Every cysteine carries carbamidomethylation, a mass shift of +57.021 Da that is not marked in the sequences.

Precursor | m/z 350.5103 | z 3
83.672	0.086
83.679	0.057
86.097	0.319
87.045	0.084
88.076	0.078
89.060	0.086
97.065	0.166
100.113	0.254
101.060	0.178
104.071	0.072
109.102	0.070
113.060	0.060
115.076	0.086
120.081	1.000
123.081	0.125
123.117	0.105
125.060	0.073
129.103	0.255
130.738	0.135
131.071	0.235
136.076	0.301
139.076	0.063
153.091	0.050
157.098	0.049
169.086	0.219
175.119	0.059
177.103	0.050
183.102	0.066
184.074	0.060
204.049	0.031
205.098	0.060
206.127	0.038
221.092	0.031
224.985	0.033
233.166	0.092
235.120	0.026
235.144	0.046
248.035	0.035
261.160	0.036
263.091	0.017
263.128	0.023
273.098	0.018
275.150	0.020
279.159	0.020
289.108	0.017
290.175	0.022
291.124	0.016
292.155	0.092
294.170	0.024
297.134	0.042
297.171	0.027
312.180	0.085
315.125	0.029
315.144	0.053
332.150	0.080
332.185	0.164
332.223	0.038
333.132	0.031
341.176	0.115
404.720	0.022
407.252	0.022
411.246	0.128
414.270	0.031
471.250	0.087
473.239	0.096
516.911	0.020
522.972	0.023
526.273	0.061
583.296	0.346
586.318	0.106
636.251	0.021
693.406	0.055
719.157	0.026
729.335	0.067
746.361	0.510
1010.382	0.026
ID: FGVYGDVHR
Confidence: firm
Modifications: none
Molecular formula: C48H68N14O13
Precursor error: +0.0 ppm
Source protein: Polypyrimidine tract-binding protein 3 (PTBP3, O95758)
Residues: 379-387
Protein's organism: Homo sapiens
Neutral mass: 1048.509 Da
Assignments:
175.119	y1
312.180	y2
411.246	y3
206.127	y3^2+
526.273	y4
583.296	y5
292.155	y5^2+
746.361	y6
205.098	b2
294.170	y2-H2O
729.335	y6-NH3
177.103	a2
120.081	imm F
136.076	imm Y

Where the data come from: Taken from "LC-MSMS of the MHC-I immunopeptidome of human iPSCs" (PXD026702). Taxonomy: Homo sapiens. The peptides were not produced by a protease digestion step. Which instrument? Q Exactive HF.